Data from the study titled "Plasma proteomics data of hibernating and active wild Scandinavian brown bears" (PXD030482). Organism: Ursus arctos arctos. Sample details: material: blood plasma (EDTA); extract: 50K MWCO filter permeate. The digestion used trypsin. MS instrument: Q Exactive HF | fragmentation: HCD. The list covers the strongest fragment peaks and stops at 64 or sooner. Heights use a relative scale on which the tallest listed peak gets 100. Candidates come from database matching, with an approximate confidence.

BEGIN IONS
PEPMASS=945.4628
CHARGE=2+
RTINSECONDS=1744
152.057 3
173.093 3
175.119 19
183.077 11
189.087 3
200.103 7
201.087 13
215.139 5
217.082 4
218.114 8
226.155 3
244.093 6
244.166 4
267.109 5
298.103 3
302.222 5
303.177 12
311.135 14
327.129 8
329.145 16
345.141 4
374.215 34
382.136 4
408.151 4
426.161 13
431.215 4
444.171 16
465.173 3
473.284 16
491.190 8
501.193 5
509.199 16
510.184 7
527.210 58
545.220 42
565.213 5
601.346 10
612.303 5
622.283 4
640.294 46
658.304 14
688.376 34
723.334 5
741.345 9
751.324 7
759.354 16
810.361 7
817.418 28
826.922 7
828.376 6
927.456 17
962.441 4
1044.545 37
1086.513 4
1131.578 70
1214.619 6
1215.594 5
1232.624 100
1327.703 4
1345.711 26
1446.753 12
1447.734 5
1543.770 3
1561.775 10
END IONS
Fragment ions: [(175.12, "y1 +R"), (303.18, "y2 +Q"), (374.22, "y3 +A"), (473.28, "y4 +V"), (601.35, "y5 +Q"), (688.38, "y6 +S"), (817.42, "y7 +E"), (1044.55, "y9 +VQ"), (1131.58, "y10 +S"), (1232.62, "y11 +T"), (1345.71, "y12 +L"), (1446.75, "y13 +T"), (1561.78, "y14 +D"), (201.09, "b2 +(+27.99)-TA"), (329.15, "b3 +Q"), (444.17, "b4 +D"), (545.22, "b5 +T"), (658.30, "b6 +L"), (759.35, "b7 +T"), (1214.62, "y11-H2O"), (1215.59, "y11-NH3"), (1327.70, "y12-H2O"), (1543.77, "y14-H2O"), (183.08, "b2-H2O"), (311.14, "b3-H2O"), (426.16, "b4-H2O"), (527.21, "b5-H2O"), (640.29, "b6-H2O"), (741.35, "b7-H2O"), (828.38, "b8-H2O"), (173.09, "a2"), (189.09, "internal TS"), (200.10, "internal AQ"), (215.14, "internal TL"), (217.08, "internal DT"), (244.09, "internal QD"), (327.13, "internal QDT-H2O"), (345.14, "internal QDT"), (431.22, "internal DTLT")]
Suggested sequence: (+27.99)-TAQDTLTSVQESQVAQR
Probability correct: 70%
Other candidates: T(+27.99)AQDTLTSVQESQVAQR [20%]
Too few site-determining ions to place the modification firmly.
Observed mass: 1888.911 Da